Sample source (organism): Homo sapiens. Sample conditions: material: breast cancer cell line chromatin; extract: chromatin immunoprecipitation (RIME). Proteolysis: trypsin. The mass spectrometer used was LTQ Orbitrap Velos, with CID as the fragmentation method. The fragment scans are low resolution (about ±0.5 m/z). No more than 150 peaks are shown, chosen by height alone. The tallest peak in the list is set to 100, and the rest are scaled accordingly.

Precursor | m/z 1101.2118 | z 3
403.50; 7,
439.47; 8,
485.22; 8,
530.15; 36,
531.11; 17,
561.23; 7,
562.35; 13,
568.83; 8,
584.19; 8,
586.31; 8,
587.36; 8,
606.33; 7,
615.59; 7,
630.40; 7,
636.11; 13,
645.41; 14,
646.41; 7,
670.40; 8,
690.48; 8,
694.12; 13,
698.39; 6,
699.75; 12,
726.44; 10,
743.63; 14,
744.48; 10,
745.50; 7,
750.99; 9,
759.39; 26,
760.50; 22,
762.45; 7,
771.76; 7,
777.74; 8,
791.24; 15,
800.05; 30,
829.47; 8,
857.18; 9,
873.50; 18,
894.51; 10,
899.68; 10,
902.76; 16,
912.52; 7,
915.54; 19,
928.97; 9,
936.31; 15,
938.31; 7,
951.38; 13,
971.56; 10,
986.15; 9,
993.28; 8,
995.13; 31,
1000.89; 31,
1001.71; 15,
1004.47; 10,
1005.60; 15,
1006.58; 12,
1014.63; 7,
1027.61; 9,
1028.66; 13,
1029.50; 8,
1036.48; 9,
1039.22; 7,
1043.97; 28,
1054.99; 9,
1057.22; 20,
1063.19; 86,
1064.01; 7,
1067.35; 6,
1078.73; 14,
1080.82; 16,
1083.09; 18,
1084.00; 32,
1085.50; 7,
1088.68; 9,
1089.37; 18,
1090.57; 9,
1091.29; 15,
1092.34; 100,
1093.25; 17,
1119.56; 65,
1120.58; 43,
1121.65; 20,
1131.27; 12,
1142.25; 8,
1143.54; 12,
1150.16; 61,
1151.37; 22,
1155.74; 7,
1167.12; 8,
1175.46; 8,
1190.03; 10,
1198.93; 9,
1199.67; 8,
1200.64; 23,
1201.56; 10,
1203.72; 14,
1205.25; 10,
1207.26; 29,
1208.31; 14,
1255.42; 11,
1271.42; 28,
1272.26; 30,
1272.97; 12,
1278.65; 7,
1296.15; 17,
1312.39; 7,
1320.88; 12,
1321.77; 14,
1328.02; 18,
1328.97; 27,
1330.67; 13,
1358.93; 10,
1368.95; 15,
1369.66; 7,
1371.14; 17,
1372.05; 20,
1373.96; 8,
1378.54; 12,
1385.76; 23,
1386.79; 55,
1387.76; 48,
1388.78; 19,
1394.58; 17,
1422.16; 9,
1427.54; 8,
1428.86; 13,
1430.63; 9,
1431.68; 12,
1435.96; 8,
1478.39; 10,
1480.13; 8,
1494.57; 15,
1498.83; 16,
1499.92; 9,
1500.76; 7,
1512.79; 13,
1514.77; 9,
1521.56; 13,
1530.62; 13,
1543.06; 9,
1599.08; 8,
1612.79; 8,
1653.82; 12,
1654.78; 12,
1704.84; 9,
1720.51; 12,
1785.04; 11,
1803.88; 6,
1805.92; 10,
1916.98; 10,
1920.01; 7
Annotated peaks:
- 530.15: y5
- 645.41: y6
- 873.50: y8
- 1200.64: y11
- 800.05: y15^2+
- 857.18: y16^2+
- 936.31: y18^2+
- 1092.34: y21^2+
- 1207.26: y23^2+
- 1328.02: y25^2+
- 1371.14: y26^2+
- 995.13: y28^3+
- 1063.19: y30^3+
- 561.23: b5
- 1004.47: b9
- 1119.56: b10
- 1431.68: b13
- 1494.57: b28^2+
- 1369.66: y13-NH3
- 630.40: b6-H2O
- 1199.67: b11-NH3
- 1043.97: y20^2+ or y29^3+
- 1386.79: y13 or b26^2+
- 531.11: y5 isotope
- 646.41: y6 isotope
- 1120.58: b10 isotope
- 1201.56: y11 isotope
Likeliest peptide: N[Deamidated]GFIQSLKDDPSQSANVLGEAQKLN[Deamidated]DSQAPK 0.60; or N[Deamidated]GFIQSLKDDPSQSAN[Deamidated]VLGEAQKLNDSQAPK 0.10; or N[Deamidated]GFIQSLKDDPSQSANVLGEAQ[Deamidated]KLNDSQAPK 0.10; or N[Deamidated]GFIQSLKDDPSQSANVLGEAQKLNDSQ[Deamidated]APK 0.10; or none of these 0.10
Positional isomers that this scan does not fully resolve.
From protein: Immunoglobulin G-binding protein A (spa, P38507)